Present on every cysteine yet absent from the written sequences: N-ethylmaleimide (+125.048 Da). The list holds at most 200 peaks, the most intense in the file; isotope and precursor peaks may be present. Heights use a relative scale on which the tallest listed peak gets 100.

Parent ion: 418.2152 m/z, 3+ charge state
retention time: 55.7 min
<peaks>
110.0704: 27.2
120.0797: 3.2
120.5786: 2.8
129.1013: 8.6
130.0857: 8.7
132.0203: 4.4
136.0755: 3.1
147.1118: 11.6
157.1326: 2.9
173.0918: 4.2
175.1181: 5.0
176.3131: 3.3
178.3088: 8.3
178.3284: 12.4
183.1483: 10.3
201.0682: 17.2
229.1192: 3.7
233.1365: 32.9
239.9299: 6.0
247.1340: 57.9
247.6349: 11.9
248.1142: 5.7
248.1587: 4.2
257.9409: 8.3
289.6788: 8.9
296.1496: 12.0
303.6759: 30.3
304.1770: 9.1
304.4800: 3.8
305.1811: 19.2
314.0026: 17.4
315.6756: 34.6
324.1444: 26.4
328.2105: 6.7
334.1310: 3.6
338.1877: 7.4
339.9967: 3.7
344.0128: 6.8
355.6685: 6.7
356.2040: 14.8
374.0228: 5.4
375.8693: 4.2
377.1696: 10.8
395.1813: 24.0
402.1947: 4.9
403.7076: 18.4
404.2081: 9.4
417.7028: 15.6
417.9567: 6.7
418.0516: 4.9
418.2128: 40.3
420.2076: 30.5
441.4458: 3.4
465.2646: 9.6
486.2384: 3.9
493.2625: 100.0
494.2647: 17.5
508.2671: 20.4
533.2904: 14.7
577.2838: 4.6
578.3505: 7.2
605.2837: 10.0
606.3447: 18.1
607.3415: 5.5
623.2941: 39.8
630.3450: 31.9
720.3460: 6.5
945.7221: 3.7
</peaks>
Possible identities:
- HWALDPIDGTK 99%
Modified residues: none
Elemental formula: C57H85N15O17
Theoretical neutral mass: 1251.6248 Da
Precursor error: -0.8 ppm
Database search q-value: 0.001
Neutral mass: 1251.624 Da
Order taken from the database: H1-W2
Ion assignments: 418.2128 [precursor+++], 623.2941 [b5], 315.6756 [y6++], 630.3450 [y6], 420.2076 [y4], 110.0704 [imm H], 324.1444 [b2], 395.1813 [b3], 508.2671 [b4], 305.1811 [y3], 533.2904 [y5], 296.1496 [a2], 147.1118 [y1], 377.1696 [b3-H2O], 605.2837 [b5-H2O], 130.0857 [y1-NH3], 129.1013 [y1-H2O], 720.3460 [b6], 402.1947 [y4-H2O], 248.1587 [y2], 229.1192 [internal-LD]

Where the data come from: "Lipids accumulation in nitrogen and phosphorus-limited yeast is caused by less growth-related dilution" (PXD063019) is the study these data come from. Species in the dataset: Yarrowia lipolytica and Rhodotorula toruloides. The study tests whether lipid accumulation in nitrogen- or phosphorus-limited oleaginous yeasts comes from higher lipid biosynthetic flux or from less dilution by growth, using 13C-glucose tracing and quantitative proteomics in Rhodotorula toruloides and Yarrowia lipolytica. These runs are label-free, absolute-quantification proteomics of R. toruloides lysate spiked with the UPS2 standard and fractionated by reverse-phase HPLC. Experimental condition: strain: IFO0880; material: cells; method: label-free data-dependent acquisition, Orbitrap Fusion Lumos. The digesting enzyme was trypsin. Fragmentation technique: HCD.